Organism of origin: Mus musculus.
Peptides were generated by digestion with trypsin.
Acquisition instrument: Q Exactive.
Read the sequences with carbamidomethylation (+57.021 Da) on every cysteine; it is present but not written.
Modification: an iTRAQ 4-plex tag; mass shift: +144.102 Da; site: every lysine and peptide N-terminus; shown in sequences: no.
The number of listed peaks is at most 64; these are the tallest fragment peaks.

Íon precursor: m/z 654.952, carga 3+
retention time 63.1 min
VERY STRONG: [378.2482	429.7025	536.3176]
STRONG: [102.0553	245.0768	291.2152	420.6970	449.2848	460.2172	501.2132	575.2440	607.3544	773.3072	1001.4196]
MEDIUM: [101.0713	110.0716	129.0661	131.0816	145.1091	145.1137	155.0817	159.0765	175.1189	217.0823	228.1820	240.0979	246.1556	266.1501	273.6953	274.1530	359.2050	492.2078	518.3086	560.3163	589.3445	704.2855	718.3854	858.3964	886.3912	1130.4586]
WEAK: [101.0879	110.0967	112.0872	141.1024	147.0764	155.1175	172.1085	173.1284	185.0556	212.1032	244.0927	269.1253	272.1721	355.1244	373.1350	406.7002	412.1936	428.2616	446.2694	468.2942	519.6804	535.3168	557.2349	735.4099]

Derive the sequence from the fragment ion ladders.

Precursor record: m/z 654.952 | charge 3+ | neutral mass 1961.834 Da.

y ions read from the C-terminal end; the starting point is water plus a proton (19.018):
y1 291.2152: +272.1974 = K(+144.10)
y2 378.2482: +87.0330 = S
y3 449.2848: +71.0366 = A
y4 536.3176: +87.0328 = S
y5 607.3544: +71.0368 = A
y6 735.4099: +128.0555 = Q
End of the y ladder to MH+: 1227.43 = an unresolved gap

b ladder, read from the N-terminal end, beginning with a proton (1.007):
b1 274.1530: +273.1457 = E with the terminal +144.10
b? 460.2172: +186.0642 = a mass that would fit W, or A + D, or E + G
b? 575.2440: +115.0268 = D
b? 704.2855: +129.0415 = E

Between the cleavages of b 704.2855 and y 735.4099, by the precursor mass: 524.15 = an unresolved gap

Combined: E(186.0642 Da)DE(524.15 Da)QASASK. These steps give only the mass of each gap.

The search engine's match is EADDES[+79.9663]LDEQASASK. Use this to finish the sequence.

Gap 186.0642 -> AD (186.064)
Gap 524.15 -> S[+79.9663]LDE (524.152)
Peptide mass: 1961.835 Da (calculated).

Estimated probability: 99%
Matched peaks: y1 +K = 291.2152, y2 +S = 378.2482, y3 +A = 449.2848, y4 +S = 536.3176, y5 +A = 607.3544, y6 +Q = 735.4099, b1 +E = 274.1530, b3 +AD = 460.2172, b4 +D = 575.2440, b5 +E = 704.2855, y4-H2O = 518.3086, y5-H2O = 589.3445, y6-NH3 = 718.3854, y6-H2O++ = 359.2050, b4-H2O = 557.2349, b6-H3PO4 = 773.3072, b7-H3PO4 = 886.3912, b8-H3PO4 = 1001.4196, b9-H3PO4 = 1130.4586, a1 = 246.1556, int. AS-CO = 131.0816, int. AS = 159.0765, int. DE-CO = 217.0823, int. DE = 245.0768, int. DEQ-H2O = 355.1244, int. DEQ = 373.1350, imm(Q) = 101.0713, imm(E) = 102.0553, whole tag = 145.1091